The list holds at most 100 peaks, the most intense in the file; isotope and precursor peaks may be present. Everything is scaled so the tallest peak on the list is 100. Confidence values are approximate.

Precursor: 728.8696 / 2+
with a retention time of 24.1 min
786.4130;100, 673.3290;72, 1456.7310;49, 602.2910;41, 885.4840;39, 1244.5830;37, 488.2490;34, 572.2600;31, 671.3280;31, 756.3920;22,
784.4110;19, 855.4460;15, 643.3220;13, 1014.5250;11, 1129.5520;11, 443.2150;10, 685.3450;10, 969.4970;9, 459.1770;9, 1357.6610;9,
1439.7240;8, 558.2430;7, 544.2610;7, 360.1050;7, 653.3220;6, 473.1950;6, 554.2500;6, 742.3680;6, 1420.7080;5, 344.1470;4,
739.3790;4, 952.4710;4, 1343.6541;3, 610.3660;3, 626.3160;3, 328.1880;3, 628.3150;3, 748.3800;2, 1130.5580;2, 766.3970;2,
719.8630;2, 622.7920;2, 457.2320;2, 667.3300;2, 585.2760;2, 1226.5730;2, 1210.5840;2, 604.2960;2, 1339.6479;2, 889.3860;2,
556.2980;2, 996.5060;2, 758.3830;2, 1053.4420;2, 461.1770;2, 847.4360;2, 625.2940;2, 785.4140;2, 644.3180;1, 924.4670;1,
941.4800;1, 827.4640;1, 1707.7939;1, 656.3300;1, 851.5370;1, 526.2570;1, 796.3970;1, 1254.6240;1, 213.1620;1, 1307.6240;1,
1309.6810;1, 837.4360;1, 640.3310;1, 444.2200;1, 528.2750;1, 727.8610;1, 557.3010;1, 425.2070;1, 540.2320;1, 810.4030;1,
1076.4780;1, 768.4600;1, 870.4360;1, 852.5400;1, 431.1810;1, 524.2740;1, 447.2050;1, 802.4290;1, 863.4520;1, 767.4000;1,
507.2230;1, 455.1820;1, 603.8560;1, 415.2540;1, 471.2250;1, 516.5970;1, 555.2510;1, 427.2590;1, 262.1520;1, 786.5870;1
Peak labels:
262.1520 → y2
488.2490 → y4
602.2910 → y5
673.3290 → y6
786.4130 → y7
885.4840 → y8
1014.5250 → y9
1129.5520 → y10
1244.5830 → y11
622.7920 → y11++
1357.6610 → y12
213.1620 → b2
328.1880 → b3
443.2150 → b4
572.2600 → b5
671.3280 → b6
784.4110 → b7
855.4460 → b8
969.4970 → b9
471.2250 → y4-NH3
996.5060 → y9-H2O
1226.5730 → y11-H2O
1339.6479 → y12-H2O
425.2070 → b4-H2O
554.2500 → b5-H2O
653.3220 → b6-H2O
766.3970 → b7-H2O
837.4360 → b8-H2O
952.4710 → b9-NH3
544.2610 → a5
719.8630 → precursor-H2O++
1456.7310 → precursor
344.1470 → int(LDD)
360.1050 → int(DDE)
457.2320 → int(DEVL)
459.1770 → int(DDEV)
444.2200 → b4 isotope
555.2510 → b5-H2O isotope
767.4000 → b7-H2O isotope
785.4140 → b7 isotope
1130.5580 → y10 isotope
Best match: VLDDEVLANPESR
How sure: high, 99%
Modifications: none
Elemental formula: C61H101N17O24
Matched intensity: 80%
Cleavages seen: 10 of 12
Observed mass: 1455.725 Da
Order taken from the database: P10-E11, S12-R13

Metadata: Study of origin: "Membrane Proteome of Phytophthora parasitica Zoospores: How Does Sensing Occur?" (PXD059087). This sample is of Phytophthora nicotianae origin. Proteolysis: trypsin. The peptides were measured on timsTOF Pro.